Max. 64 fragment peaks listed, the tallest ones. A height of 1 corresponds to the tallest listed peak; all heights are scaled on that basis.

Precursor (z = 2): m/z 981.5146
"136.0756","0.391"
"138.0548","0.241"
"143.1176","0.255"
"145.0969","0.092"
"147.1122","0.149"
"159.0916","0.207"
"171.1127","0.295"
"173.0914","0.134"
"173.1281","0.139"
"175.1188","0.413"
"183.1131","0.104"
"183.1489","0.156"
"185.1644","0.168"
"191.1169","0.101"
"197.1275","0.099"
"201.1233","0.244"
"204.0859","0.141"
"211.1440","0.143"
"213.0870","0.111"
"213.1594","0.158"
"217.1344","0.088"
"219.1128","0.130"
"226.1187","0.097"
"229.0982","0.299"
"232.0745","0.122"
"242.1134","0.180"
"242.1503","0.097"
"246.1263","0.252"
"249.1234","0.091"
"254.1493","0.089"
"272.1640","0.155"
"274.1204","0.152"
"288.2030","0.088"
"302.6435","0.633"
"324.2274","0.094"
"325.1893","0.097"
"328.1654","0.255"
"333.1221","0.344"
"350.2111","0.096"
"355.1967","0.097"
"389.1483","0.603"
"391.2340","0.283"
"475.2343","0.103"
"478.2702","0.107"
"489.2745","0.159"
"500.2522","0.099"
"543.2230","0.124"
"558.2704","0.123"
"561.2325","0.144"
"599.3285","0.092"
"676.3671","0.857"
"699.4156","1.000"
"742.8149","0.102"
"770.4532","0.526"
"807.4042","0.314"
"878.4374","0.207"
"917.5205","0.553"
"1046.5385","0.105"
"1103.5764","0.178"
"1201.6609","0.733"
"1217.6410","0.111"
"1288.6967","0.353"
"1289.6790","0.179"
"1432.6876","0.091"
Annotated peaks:
676.3671 y6
1201.6609 y11
389.1483 internal C[Carbamidomethyl]LD
1288.6967 y12
333.1221 b3
807.4042 y7
391.2340 y3
878.4374 y8
147.1122 y1
561.2325 b5
173.0914 b2
543.2230 b5-H2O
478.2702 y4
324.2274 internal PLL
145.0969 a2
Rank 1: TAC[Carbamidomethyl]LDLSPLLAMPTSPFK [0.90]
Mods: carbamidomethylation on C3 | Formula: C88H144N20O26S2 | Monoisotopic mass: 1961.0002 Da | Mass error: +7.4 ppm | Matched intensity: 32% | Bonds covered: 11 of 17 | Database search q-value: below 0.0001 | Source protein: glutamate synthase (NADH) (A0A068Y3C2) | Location: 1280-1297 | Neutral mass: 1961.015 Da | Order not shown by the fragments: T1-A2, L4-D5, P8-L10, P13-T14, P16-F17

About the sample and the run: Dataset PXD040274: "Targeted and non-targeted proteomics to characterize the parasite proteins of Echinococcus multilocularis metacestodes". Sample origin: Echinococcus multilocularis. Recorded for this sample: material: metacestode vesicle tissue; method: nanoLC C18, Q Exactive, data-dependent label-free. The protease used was trypsin. Fragment ions were generated by HCD.